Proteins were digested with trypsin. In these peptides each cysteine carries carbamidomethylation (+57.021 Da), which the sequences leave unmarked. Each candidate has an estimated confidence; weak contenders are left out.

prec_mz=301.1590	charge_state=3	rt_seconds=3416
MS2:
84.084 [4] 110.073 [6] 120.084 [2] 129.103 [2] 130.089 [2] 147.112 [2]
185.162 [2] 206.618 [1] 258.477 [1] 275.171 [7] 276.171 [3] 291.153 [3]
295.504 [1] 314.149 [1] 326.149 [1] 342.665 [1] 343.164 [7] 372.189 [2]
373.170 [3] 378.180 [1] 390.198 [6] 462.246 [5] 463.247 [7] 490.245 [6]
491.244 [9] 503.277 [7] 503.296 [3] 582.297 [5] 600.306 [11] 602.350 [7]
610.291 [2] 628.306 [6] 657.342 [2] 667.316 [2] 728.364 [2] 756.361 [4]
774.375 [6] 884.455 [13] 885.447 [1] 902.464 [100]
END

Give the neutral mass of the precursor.
Take the m/z, subtract 1.00728, multiply what remains by 3, and you get 900.455 Da.

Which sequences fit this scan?
- ERGFHGAK, confident, 99%

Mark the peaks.
147.112  y1
275.171  y3
206.618  y4²⁺
343.164  b3
490.245  b4
314.149  b5²⁺
342.665  b6²⁺
378.180  b7²⁺
129.103  y1-H2O
130.089  y1-NH3
326.149  b3-NH3
462.246  a4
110.073  imm. H
120.084  imm. F

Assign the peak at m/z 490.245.
m/z 490.245 is due to b4, that is, the first 4 residues (ERGF), charge 1+.

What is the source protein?
Urease subunit alpha (ureA, P14916, Helicobacter pylori), residues 220 to 227.

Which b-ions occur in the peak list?
b3, b4, b5, b6 and b7.